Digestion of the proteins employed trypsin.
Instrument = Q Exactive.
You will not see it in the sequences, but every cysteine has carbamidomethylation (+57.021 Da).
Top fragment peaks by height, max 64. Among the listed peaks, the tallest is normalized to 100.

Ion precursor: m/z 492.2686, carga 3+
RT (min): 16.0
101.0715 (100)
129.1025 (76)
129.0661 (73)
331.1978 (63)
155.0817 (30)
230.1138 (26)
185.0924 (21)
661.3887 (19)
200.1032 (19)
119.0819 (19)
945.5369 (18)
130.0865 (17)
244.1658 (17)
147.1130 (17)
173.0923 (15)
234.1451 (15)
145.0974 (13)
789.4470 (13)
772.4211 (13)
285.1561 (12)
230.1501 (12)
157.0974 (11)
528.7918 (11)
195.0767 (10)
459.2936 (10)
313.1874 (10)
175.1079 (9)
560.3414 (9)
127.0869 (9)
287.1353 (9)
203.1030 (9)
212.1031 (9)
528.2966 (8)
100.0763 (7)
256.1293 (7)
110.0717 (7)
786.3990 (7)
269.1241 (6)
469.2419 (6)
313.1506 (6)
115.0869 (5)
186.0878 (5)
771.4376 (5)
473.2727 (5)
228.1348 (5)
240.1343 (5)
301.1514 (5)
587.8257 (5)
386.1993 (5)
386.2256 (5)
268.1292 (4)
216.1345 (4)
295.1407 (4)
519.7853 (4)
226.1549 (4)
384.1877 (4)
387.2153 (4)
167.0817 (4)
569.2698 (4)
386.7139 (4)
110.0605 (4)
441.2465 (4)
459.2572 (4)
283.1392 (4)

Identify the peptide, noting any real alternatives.
GAATTQGVQTTKPSK (99%)

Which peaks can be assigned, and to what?
101.0715: a2
129.0661: b2
129.1025: y1-H2O
130.0865: y1-NH3
145.0974: internal AT-CO
147.1130: y1
155.0817: internal AT-H2O
157.0974: y3-H2O^2+
167.0817: internal PS-H2O
173.0923: internal AT
175.1079: internal TT-CO
185.0924: internal PS
186.0878: internal QG
200.1032: b3
203.1030: internal TT
212.1031: internal TQ-H2O
216.1345: y2-H2O
226.1549: internal KP
228.1348: internal VQ
230.1138: internal TQ
230.1501: y4^2+
234.1451: y2
269.1241: internal TQG-H2O
283.1392: b4-H2O
285.1561: internal QGV
287.1353: internal TQG
301.1514: b4
313.1874: y3-H2O
331.1978: y3
384.1877: b5-H2O
386.2256: y7-H2O^2+
386.7139: y7-NH3^2+
459.2572: internal QTTK
459.2936: y4
473.2727: y9^2+
528.2966: y10-H2O^2+
528.7918: y10-NH3^2+
560.3414: y5
569.2698: b7-H2O
587.8257: y11^2+
661.3887: y6
771.4376: y7-H2O
772.4211: y7-NH3
789.4470: y7
945.5369: y9

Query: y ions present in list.
y1, y2, y3, y4, y5, y6, y7, y9 and y11.

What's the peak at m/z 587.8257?
m/z 587.8257 represents y11^2+, namely the last 11 residues (TQGVQTTKPSK), charge 2+.

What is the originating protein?
Immmunoglobulin lambda light chain variable region (IGL, A0A0A1E6M0), residues 177 to 191.

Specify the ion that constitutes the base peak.
The signal at m/z 101.0715 is annotated a2: the first 2 residues (GA), charge 1+, minus CO.